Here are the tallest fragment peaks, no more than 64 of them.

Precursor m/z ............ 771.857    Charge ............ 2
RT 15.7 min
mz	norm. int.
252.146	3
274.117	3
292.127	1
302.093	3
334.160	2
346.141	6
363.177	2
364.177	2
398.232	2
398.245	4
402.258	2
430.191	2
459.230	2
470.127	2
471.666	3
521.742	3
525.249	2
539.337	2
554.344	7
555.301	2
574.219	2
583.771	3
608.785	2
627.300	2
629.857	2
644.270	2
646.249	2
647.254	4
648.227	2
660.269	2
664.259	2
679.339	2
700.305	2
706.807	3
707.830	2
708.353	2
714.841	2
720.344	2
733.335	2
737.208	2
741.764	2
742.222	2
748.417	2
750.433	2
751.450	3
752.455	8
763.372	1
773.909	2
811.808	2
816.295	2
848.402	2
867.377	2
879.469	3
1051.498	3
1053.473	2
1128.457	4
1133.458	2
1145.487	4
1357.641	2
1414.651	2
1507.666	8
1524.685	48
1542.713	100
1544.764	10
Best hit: QYAEGN(deam)MGHRPGPK (confidence 80%); else another sequence or form (confidence 20%)
Identified fragments: 274.117: b2-H2O | 292.127: b2 | 346.141: b3-NH3 | 398.245: y4 | 554.344: y5 | 646.249: b6-H2O | 664.259: b6 | 707.830: y13++ | 748.417: y7 | 879.469: y8 | 1051.498: y10 | 1128.457: b10-NH3 | 1145.487: b10 | 1414.651: y13 | 1542.713: parent

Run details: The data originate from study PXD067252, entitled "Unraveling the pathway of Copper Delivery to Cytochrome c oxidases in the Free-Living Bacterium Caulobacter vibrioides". Sample from Caulobacter vibrioides NA1000. Sample conditions: strain: NA1000; material: whole cells. enzyme=trypsin. Spectra from timsTOF Pro.